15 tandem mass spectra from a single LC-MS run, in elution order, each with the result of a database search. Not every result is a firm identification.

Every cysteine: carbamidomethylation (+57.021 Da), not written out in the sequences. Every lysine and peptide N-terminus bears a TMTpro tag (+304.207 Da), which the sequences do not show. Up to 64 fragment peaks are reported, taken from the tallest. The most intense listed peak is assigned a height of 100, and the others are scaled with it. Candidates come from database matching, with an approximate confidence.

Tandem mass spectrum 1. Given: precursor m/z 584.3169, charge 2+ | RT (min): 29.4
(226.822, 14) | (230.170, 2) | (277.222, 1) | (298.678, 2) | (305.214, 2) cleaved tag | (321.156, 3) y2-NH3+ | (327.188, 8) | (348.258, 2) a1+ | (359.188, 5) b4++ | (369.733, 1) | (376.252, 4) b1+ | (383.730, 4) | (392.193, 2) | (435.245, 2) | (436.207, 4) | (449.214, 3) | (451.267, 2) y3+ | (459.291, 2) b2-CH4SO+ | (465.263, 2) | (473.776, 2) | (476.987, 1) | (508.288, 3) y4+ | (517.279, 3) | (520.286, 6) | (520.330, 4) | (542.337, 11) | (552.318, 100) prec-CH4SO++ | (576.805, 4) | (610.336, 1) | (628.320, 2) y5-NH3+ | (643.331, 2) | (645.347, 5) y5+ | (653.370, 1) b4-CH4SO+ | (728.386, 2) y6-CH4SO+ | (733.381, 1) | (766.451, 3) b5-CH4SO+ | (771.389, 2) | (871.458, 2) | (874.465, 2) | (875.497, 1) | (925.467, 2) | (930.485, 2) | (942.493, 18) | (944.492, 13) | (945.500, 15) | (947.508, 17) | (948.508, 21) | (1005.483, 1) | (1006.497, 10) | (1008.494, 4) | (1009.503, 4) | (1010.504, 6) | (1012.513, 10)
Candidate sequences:
1. AM[Oxidation]HGLYR - probable

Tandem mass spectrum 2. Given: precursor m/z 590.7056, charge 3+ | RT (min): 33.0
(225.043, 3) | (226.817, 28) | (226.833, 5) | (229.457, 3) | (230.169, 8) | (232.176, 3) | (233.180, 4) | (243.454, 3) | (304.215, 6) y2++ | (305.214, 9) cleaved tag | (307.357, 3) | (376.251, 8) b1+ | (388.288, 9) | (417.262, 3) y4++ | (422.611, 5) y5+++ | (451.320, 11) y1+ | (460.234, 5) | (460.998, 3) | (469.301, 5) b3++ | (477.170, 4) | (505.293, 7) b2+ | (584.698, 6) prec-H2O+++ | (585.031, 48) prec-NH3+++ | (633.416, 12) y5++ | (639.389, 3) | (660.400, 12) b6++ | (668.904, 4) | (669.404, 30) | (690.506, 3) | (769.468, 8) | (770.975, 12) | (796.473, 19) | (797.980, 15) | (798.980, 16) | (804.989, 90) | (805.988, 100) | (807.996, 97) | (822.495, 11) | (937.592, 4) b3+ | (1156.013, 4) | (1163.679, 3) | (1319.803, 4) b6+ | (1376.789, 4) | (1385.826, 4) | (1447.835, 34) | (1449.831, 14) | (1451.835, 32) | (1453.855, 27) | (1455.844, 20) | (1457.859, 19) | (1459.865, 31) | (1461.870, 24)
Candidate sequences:
1. AEKPERK - secure

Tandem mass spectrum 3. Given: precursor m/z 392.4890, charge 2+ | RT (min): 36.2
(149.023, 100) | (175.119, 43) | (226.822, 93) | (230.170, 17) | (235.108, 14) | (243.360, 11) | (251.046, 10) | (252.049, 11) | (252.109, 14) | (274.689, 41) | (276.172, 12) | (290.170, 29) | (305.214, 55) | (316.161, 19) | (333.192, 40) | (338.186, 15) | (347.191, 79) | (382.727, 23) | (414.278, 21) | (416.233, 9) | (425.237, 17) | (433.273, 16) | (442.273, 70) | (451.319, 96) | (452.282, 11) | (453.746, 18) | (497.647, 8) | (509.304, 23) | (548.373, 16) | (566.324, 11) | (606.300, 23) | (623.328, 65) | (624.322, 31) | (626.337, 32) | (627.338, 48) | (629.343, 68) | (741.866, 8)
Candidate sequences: not identified

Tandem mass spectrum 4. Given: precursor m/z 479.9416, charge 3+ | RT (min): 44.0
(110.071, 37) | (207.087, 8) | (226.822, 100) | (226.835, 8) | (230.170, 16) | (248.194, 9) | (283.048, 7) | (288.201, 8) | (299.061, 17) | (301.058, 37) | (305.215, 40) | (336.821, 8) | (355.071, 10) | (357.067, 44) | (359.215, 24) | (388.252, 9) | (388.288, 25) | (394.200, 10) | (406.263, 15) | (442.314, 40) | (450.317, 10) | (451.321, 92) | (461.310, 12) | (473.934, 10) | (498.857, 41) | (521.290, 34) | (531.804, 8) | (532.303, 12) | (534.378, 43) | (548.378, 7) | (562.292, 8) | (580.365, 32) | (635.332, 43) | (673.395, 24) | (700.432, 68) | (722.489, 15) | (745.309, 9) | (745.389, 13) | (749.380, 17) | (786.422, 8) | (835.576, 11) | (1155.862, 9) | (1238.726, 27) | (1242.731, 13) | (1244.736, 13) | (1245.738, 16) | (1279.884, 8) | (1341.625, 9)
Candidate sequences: unknown

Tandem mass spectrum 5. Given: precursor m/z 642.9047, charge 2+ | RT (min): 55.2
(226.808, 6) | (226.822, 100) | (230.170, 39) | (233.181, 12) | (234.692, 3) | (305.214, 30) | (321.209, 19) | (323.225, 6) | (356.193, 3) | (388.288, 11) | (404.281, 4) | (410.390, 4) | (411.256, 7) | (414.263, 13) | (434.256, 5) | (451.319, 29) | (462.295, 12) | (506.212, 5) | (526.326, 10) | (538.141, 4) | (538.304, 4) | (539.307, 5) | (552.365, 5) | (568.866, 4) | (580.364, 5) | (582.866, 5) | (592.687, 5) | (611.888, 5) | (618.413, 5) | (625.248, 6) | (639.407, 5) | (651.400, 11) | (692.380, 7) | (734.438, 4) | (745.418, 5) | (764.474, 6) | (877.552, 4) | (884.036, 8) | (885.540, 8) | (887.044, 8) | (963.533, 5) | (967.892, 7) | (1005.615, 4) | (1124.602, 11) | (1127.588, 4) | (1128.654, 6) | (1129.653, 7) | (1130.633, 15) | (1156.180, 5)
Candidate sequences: unidentified

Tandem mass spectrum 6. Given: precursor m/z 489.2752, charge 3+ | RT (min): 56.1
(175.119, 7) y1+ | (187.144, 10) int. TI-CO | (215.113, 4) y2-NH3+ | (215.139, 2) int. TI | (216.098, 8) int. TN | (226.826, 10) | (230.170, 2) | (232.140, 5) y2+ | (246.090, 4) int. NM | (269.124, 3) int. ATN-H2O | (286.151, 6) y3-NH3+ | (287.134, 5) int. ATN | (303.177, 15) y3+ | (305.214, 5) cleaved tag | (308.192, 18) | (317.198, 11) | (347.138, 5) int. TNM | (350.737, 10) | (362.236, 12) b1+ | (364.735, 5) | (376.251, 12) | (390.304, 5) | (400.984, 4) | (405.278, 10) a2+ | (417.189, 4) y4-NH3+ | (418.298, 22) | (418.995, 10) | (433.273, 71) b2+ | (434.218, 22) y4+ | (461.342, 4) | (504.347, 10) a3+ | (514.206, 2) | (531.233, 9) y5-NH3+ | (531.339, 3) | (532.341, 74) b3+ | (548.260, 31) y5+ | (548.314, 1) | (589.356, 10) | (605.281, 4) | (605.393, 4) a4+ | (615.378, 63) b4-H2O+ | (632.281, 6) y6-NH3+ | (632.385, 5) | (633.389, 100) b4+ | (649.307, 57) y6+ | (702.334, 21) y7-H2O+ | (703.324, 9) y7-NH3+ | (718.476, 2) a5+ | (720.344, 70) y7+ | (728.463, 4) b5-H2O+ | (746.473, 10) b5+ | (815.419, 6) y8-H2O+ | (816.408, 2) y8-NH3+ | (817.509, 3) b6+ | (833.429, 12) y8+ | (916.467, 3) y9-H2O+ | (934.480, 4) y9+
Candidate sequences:
1. GAVTIATNMAGR - secure

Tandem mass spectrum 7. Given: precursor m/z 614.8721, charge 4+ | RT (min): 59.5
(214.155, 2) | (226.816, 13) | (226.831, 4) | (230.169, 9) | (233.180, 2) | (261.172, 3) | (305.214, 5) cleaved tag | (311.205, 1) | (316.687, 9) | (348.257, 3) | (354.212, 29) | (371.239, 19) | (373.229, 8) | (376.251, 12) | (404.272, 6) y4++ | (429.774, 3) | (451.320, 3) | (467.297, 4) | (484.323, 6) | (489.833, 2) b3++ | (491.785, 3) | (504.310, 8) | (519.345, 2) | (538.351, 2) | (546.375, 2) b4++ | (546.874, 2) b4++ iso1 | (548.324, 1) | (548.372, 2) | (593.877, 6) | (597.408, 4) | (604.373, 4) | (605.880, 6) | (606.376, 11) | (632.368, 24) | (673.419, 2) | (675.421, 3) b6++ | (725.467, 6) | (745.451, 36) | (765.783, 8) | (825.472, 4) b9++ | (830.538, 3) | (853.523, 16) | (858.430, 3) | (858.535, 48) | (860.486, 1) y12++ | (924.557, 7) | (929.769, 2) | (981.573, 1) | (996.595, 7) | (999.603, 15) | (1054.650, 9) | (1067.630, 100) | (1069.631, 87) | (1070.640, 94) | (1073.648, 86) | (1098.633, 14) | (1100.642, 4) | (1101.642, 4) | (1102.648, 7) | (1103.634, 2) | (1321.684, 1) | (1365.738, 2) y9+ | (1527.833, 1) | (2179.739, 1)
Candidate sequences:
1. KQILEEANDVTKR - uncertain
Likely interfering peptide: AQQLLPVR, charge 2, m/z 614.89; its peaks: 371.239 y3+ | 484.323 y4+ | 504.310 b2+ | 597.408 y5+ | 632.368 b3+ | 725.467 y6+ | 745.451 b4+ | 853.523 y7+ | 858.535 b5+

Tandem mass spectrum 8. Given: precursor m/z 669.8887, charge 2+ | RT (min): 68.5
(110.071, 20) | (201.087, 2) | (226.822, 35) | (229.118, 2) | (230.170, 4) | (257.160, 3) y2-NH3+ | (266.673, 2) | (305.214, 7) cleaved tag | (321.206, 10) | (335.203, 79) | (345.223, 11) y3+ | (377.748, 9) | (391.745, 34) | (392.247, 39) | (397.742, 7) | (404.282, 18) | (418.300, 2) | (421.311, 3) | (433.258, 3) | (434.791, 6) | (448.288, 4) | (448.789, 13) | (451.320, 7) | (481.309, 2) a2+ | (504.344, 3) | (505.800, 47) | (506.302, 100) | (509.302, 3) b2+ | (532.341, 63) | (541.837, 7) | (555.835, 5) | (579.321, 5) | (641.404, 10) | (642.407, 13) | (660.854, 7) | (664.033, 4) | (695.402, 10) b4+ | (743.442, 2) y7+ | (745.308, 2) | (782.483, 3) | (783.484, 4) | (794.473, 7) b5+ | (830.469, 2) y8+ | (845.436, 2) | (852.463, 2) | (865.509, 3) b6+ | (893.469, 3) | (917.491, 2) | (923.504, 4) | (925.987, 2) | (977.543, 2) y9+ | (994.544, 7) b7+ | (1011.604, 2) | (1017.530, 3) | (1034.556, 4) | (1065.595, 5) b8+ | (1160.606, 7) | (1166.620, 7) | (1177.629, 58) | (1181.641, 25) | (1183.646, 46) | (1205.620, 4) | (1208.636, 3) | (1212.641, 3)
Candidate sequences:
1. GFSVVAEAVR - probable

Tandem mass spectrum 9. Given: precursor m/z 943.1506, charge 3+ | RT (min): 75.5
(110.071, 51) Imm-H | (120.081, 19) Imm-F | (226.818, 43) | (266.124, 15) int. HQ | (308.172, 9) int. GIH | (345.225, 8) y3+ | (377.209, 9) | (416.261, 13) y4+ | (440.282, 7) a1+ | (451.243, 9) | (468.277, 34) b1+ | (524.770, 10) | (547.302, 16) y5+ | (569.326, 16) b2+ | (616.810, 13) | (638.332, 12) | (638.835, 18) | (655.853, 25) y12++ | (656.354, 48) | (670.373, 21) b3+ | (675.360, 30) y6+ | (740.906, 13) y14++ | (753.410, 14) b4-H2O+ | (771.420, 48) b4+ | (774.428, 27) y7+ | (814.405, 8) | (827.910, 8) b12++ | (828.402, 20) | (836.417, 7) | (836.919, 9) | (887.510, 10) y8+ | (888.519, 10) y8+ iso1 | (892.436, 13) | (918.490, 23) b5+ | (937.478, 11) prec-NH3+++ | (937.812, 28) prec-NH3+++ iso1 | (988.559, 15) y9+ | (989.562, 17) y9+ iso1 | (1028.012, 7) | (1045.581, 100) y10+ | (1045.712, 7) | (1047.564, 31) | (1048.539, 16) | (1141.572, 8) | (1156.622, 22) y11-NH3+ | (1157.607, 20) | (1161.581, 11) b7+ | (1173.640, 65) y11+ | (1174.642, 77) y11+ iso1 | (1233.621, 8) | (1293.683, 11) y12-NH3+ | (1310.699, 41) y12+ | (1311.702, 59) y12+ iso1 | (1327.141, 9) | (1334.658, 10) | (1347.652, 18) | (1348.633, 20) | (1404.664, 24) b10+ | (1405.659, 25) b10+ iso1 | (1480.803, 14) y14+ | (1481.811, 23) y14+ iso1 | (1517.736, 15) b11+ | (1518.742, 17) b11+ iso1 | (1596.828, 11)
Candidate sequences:
1. YTTTFENADGIHQGTLVQMAGLR - secure

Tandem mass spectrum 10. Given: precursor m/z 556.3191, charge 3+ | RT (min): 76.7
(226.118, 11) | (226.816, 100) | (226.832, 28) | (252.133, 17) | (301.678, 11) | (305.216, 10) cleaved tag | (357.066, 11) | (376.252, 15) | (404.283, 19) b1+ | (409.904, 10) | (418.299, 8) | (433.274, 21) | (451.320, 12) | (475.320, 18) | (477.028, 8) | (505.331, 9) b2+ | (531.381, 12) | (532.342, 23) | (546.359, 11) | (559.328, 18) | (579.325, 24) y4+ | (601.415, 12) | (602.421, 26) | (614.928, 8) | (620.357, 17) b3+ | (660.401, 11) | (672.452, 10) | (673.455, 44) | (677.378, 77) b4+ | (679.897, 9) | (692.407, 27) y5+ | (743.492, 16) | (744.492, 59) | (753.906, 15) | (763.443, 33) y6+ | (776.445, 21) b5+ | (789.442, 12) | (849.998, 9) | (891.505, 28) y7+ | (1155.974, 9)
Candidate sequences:
1. VTDGVQALQYLR - secure

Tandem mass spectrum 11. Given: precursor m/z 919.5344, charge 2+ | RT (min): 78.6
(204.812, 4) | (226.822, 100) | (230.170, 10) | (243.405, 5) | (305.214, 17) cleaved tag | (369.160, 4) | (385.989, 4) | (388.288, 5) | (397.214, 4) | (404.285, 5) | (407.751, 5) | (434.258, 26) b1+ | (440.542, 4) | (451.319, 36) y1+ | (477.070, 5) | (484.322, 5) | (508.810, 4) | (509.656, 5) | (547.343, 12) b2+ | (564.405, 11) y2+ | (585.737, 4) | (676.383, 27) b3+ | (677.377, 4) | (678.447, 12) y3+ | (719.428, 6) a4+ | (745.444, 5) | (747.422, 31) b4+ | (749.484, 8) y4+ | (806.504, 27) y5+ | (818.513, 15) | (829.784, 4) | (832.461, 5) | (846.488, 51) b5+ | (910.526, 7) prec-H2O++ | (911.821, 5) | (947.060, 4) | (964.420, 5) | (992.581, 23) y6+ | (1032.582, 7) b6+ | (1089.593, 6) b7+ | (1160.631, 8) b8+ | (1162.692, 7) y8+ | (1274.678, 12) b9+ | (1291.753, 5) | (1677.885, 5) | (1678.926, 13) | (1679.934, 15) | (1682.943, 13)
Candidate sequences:
1. EIEAVWGANIK - secure

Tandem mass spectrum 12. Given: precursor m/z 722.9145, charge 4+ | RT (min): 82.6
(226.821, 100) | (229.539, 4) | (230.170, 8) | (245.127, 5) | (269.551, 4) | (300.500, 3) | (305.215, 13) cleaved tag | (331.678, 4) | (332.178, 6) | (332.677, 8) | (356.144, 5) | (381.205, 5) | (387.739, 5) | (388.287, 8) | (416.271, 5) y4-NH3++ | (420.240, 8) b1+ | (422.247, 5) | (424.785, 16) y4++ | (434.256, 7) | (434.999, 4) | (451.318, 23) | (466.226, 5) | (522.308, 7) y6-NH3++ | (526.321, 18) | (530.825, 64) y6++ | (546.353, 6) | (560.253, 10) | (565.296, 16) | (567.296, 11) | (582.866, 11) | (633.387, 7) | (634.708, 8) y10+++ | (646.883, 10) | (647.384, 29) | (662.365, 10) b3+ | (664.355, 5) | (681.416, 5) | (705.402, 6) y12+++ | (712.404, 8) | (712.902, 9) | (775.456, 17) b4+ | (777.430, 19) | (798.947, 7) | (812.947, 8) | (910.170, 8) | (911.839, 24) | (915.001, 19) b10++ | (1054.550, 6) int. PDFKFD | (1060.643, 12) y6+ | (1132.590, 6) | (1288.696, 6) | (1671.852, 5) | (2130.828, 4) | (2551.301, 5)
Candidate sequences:
1. DLELPDFKFDPDQIKR - favoured

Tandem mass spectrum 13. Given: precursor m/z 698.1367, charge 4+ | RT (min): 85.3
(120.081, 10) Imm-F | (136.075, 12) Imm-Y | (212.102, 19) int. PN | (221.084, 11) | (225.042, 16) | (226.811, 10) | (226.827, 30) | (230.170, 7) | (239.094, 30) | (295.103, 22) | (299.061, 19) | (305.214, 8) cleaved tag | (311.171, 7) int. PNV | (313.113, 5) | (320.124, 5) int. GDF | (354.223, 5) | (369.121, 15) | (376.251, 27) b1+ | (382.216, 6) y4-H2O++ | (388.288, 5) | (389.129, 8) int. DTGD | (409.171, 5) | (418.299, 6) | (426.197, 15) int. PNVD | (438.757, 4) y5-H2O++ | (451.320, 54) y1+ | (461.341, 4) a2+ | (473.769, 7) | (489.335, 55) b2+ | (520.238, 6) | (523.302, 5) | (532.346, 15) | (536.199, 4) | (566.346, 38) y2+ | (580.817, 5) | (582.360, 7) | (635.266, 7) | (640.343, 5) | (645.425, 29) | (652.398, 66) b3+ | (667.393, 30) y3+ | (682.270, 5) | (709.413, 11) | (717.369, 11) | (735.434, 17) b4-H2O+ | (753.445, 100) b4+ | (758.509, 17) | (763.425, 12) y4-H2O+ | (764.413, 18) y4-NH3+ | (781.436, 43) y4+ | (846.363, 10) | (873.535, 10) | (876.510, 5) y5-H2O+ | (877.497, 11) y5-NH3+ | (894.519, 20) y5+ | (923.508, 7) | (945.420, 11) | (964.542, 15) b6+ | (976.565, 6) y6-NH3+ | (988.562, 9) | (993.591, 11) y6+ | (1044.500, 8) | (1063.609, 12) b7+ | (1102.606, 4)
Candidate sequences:
1. AIYTPNVDTGDFVVVINTDK - secure

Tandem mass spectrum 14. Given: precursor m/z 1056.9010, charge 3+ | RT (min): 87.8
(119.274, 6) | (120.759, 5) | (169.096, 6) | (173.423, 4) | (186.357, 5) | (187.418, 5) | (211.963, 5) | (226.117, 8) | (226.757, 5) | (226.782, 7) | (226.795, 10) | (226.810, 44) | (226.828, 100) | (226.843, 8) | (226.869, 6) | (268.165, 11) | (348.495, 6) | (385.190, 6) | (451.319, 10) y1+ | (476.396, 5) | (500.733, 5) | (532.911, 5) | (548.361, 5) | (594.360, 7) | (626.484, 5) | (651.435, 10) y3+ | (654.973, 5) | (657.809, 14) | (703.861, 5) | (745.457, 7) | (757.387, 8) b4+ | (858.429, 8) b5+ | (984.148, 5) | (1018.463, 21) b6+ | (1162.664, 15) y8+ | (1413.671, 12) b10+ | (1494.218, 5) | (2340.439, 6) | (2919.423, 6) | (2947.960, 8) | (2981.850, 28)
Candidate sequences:
1. YASMTCPQAVPAVVNLPEAVDSLK - probable

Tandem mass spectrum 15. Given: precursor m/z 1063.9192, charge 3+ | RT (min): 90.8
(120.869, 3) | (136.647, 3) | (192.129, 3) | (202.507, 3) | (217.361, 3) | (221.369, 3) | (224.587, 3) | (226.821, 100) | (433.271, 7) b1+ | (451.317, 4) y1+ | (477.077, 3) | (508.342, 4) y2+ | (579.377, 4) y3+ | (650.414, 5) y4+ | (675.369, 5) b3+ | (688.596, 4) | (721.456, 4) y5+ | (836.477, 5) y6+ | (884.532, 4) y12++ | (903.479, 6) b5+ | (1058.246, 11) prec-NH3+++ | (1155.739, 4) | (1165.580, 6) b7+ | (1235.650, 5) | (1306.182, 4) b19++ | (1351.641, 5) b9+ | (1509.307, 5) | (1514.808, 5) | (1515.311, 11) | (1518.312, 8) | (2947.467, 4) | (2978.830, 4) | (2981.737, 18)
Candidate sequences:
1. QQNIDFDADALAMALKDAAAGK - secure

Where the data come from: Organism(s): Bdellovibrio bacteriovorus HD100. The digestion used trypsin. Spectrometer: Orbitrap Fusion Lumos.